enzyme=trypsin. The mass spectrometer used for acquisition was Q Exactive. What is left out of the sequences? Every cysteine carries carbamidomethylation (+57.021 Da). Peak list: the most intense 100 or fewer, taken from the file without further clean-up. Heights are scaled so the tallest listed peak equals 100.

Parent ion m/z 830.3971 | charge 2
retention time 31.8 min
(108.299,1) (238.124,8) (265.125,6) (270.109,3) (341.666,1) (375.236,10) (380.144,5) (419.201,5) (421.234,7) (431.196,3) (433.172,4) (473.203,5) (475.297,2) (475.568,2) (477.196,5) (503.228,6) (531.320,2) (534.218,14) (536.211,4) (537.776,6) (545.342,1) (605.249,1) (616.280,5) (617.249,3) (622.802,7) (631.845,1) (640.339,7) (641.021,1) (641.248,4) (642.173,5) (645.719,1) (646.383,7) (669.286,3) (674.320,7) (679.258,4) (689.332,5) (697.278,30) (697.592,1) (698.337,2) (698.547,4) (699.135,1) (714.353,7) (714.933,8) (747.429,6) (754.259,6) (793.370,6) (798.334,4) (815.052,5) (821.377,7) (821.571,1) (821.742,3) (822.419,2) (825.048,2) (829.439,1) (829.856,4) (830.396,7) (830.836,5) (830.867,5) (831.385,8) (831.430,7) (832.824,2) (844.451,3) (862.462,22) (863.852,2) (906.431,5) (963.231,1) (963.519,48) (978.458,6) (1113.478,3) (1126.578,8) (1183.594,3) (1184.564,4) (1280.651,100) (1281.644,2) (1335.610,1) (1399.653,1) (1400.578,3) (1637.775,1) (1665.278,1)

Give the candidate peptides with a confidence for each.
TYDPGYTN(+0.98)TTAVISR (99%)

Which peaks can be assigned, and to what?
{"375.236": "y3", "545.342": "y5", "646.383": "y6", "747.429": "y7", "862.462": "y8", "963.519": "y9", "1126.578": "y10", "1183.594": "y11", "1280.651": "y12", "698.337": "y13++", "380.144": "b3", "477.196": "b4", "534.218": "b5", "697.278": "b6", "798.334": "b7", "844.451": "y8-H2O", "689.332": "y13-H2O++", "679.258": "b6-H2O", "669.286": "a6", "821.377": "parent-H2O++", "830.396": "parent++", "270.109": "int. DPG", "433.172": "int. YDPG", "1281.644": "y12 iso1"}

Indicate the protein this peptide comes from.
Citrate synthase (CHLRE_03g149100v5, A0A2K3DVJ7), residues 77 to 91.

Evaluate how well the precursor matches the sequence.
With a calculated m/z of 830.3967, the error comes to +0.5 ppm.

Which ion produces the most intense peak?
mz=1280.651; ion=y12; description=the last 12 residues (PGYTNTTAVISR), charge 1+

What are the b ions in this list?
b3, b4, b5, b6 and b7.